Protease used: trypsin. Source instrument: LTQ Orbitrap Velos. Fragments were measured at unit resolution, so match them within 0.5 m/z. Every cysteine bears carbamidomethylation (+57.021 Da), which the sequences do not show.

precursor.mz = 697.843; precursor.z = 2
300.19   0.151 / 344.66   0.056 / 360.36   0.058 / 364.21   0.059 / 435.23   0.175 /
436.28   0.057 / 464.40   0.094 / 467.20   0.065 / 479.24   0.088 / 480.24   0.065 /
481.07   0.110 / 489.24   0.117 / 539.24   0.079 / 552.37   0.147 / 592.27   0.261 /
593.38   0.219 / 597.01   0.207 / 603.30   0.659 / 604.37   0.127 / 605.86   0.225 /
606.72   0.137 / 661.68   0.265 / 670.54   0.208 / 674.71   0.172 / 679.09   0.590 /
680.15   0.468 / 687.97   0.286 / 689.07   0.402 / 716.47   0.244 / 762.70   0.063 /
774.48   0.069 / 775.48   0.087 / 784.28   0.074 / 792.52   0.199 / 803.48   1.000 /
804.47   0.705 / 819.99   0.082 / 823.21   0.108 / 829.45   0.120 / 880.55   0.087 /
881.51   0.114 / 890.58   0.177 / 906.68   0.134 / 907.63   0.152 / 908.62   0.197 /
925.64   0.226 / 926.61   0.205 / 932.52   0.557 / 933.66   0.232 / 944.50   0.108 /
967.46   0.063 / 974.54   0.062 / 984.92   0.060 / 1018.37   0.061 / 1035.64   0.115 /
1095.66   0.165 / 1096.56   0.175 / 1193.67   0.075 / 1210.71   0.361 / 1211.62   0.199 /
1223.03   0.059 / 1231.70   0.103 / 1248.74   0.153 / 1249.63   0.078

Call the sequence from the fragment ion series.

The precursor sits at m/z 697.843 with charge 2+, so the neutral mass is 1393.671 Da.

From the C-terminus, the y series, with water plus one proton (19.018) as its origin:
y 360.36: +341.34 = residues left unassigned
y 489.24: +128.88 = E
y 603.30: +114.06 = N
y 716.47: +113.17 = L/I
y 803.48: +87.01 = S
y 932.52: +129.04 = E
y 1095.66: +163.14 = Y
y 1210.71: +115.05 = D
How far from the last y ion to MH+? 183.97 = a gap that may be A + L/I, or P + S (this step gives no order)

b series, read from the N-terminus, beginning at a proton (1.007):
b 300.19: +299.18 = a gap that may be L/I + W (this step gives no order)
b 592.27: +292.08 = a gap that may be E + Y (this step gives no order)
b 792.52: +200.25 = a gap that may be A + E, or L/I + S, or T + V (this step gives no order)
b 1035.64: +243.12 = a gap that may be D + K/Q, or E + N, or G + W, or R + S (this step gives no order)
b 1248.74: +213.10 = a gap that may be G + R, or N + V (this step gives no order)
Last b -> MH+ - H2O (whole peptide): 127.93 = K/Q

Reading, N- to C-terminus: [183.97]DYESLNE[213.10](K/Q) (unresolved stretches are given as masses). L stands for leucine or isoleucine, which have the same mass.

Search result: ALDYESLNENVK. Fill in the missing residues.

The gap of 183.97 is AL, calculated 184.121.
The gap of 213.10 is NV, calculated 213.111.
Calculated mass 1393.673 Da; observed 1393.671 Da.

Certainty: 99%
Labelled peaks: 300.19 (b3) | 360.36 (y3) | 435.23 (a4) | 489.24 (y4) | 592.27 (b5) | 603.30 (y5) | 604.37 (y5 13C) | 605.86 (y10²⁺) | 689.07 (parent-H2O²⁺) | 716.47 (y6) | 774.48 (b7-H2O) | 792.52 (b7) | 803.48 (y7) | 932.52 (y8) | 933.66 (y8 13C) | 1018.37 (b9-NH3) | 1035.64 (b9) | 1095.66 (y9) | 1193.67 (y10-NH3) | 1210.71 (y10) | 1211.62 (y10 13C) | 1248.74 (b11) | 1249.63 (b11 13C)